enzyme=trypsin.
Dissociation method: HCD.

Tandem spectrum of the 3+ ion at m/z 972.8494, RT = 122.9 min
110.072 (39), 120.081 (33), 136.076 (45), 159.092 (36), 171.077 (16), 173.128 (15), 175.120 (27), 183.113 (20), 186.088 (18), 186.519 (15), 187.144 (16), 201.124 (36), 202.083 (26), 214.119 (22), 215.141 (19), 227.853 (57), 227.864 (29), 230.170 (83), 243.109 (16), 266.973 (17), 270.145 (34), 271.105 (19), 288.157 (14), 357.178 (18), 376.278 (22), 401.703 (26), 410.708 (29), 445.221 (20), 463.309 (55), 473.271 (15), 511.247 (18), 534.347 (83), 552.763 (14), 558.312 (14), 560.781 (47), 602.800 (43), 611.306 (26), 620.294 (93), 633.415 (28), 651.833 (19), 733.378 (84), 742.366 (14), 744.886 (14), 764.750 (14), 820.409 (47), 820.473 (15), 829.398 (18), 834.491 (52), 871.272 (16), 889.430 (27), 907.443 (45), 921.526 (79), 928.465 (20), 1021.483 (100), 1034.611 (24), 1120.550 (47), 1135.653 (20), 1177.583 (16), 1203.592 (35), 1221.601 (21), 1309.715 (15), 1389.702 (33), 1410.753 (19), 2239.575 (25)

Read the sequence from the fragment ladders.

Precursor m/z 972.8494 at 3+ works out to 2915.526 Da neutral mass.

Take water plus a proton (19.018) as the start and read the y series from the C-terminus:
y1 376.278: +357.260 = K(+229.16)
y2 463.309: +87.031 = S
y3 534.347: +71.038 = A
y4 633.415: +99.068 = V
y6 834.491: +201.076 = a gap, perhaps N + S
y7 921.526: +87.035 = S
y8 1034.611: +113.085 = L/I
y9 1135.653: +101.042 = T
y11 1309.715: +174.062 = a gap consistent with S + S
y12 1410.753: +101.038 = T
Step from the final y ion to the whole peptide (MH+): 1505.78 = an open gap

b series, reading in from the N-terminus, initial value a proton (1.007):
b ion 620.294: +619.287 = an open gap
b ion 733.378: +113.084 = L/I
b ion 820.409: +87.031 = S
b ion 907.443: +87.034 = S
b ion 1021.483: +114.040 = N
b ion 1120.550: +99.067 = V
b ion 1221.601: +101.051 = T

Joining the ladders at b 1221.601 and y 1410.753: 285.19 = an open gap

Sequence with mass gaps: {619.287}LSSNVT{285.19}T{174.062}TLS{201.076}VASK(tmt). Mass does not tell L from I, so L stands for either.

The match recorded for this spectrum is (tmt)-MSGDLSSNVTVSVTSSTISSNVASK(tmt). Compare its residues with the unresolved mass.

619.287 Da is (tmt)-MSGD, whose residues add up to 619.284.
285.19 Da is VSV, whose residues add up to 285.169.
174.062 Da is SS, whose residues add up to 174.064.
201.076 Da is SN, whose residues add up to 201.075.
Whole peptide: calculated 2915.516 Da, measured 2915.526.

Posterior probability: 0.99
What each peak is: y1 376.278, y2 463.309, y3 534.347, y4 633.415, y6 834.491, y7 921.526, y8 1034.611, y9 1135.653, y11 1309.715, y12 1410.753, b4 620.294, b5 733.378, b6 820.409, b7 907.443, b8 1021.483, b9 1120.550, b10 1221.601, b7-H2O 889.430, b10-H2O 1203.592, b12-H2O 1389.702, int LS-CO 173.128, int LS-H2O 183.113, int TI-CO 187.144, int LS 201.124, int SN 202.083, int NV 214.119, int TI 215.141, int LSS-H2O 270.145, int LSS 288.157, tag ion 230.170